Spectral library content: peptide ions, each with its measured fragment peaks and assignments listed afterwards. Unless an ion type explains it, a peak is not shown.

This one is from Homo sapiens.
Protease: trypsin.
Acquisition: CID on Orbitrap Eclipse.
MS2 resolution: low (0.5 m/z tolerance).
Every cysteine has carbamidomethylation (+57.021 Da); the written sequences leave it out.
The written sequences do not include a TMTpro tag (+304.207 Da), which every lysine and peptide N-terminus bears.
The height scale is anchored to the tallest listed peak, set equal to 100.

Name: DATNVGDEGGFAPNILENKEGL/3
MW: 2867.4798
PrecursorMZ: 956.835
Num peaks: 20
610.83 57 y8 2+
684.46 33 b11 2+
706.46 16 b4
720.08 36 b12 2+
751.58 58 y11 2+
805.56 36 b5
853.62 14 y13 2+
864.82 40 y5
882.02 85 b15 2+ or y14 2+
929.93 12 b16-H2O 2+
977.63 11 b7
993.71 43 y6
1106.92 53 y7
1220.69 26 b10
1276.31 21 b19 2+
1367.90 48 b11
1431.10 100 y10
1438.97 72 b12
1439.88 15 b12 M+1
1502.31 22 y11
Assignment confidence: firm